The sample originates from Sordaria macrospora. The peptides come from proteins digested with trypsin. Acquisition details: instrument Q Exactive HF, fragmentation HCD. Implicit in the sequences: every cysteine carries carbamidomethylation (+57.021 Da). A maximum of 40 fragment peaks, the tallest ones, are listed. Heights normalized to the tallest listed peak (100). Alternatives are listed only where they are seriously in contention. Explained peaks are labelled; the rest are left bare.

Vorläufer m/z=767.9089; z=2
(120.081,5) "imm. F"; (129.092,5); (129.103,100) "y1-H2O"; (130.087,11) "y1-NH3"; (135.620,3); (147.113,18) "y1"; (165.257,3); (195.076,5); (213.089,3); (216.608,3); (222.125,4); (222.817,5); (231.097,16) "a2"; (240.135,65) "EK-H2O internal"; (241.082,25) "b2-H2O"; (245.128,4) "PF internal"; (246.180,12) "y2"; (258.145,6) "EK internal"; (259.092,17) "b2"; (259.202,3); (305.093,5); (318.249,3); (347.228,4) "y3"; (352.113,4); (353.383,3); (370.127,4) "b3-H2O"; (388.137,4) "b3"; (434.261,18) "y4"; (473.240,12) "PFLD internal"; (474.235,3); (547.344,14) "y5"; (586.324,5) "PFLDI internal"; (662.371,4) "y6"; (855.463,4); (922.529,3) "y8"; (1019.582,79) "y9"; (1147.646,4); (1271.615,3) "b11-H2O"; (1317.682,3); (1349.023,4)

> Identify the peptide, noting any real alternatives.
EEEKPFLDISTVK (prob. 0.99)

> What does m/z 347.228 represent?
The ion at m/z 347.228 is y3, corresponding to the last 3 residues (TVK), charge 1+.

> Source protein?
Dihydroneopterin aldolase/epimerase domain-containing protein (SMACR_04808, A0A8S8ZRG6), residues 132 to 144.

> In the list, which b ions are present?
b2 and b3.

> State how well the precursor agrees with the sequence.
The error is +6.9 ppm, given a calculated m/z of 767.9036.